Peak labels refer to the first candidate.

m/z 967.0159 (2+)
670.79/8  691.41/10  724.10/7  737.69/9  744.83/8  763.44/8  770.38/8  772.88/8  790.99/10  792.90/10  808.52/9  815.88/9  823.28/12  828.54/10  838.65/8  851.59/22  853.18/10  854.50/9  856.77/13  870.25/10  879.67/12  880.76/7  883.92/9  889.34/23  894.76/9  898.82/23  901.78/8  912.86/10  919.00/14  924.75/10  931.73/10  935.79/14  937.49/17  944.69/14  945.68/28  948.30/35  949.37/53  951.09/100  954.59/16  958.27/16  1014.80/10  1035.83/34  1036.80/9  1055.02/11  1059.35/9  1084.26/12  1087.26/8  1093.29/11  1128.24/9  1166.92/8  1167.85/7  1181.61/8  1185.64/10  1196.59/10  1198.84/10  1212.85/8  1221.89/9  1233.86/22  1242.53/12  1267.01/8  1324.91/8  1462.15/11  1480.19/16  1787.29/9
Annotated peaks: 737.69 -> y6, 851.59 -> y7 +N, 1035.83 -> y9 +AL, 1221.89 -> y11 +SV, 853.18 -> y15^2, 898.82 -> b8, 1324.91 -> b12, 1787.29 -> b16, 958.27 -> parent-18^2, 1036.80 -> y9 M+1
Candidate peptides:
1. IDLIQESVALNQYDAIK	highly likely
PTMs: none
Chemical formula: C86H141N21O29
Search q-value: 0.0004
Residues whose order the peaks leave open: I1-D2, L3-E6, S7-V8, A9-L10, Y13-I16

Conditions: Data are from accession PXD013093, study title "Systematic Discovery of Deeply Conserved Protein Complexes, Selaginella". The sample was prepared from Selaginella moellendorffii. Conditions of this sample: run type: fraction series; material: green tissue; extract: native protein extract, size exclusion chromatography; fraction: SEC fraction 03. Digestion protease: trypsin. These spectra were measured on Orbitrap Fusion Lumos. Fragment tolerance: 0.5 m/z.